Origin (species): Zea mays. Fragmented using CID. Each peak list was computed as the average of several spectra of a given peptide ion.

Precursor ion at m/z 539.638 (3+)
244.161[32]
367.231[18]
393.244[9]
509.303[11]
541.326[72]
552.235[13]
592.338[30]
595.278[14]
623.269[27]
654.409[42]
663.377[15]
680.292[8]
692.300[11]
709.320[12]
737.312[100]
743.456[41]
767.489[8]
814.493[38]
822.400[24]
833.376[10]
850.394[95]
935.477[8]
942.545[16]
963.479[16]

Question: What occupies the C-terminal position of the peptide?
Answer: The residue is lysine (K).

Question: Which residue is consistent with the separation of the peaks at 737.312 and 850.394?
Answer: Difference 113.082, in line with leucine or isoleucine (L/I) (residue mass 113.084).

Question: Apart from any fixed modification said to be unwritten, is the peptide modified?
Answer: No reportable modification.

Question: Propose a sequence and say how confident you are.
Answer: GDLEHANIILPSIPK, high

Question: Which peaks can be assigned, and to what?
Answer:
244.161  y2
541.326  y5
654.409  y6
767.489  y7
552.235  b5
623.269  b6
737.312  b7
850.394  b8
963.479  b9
833.376  b8-NH3
595.278  a6
709.320  a7
822.400  a8
935.477  a9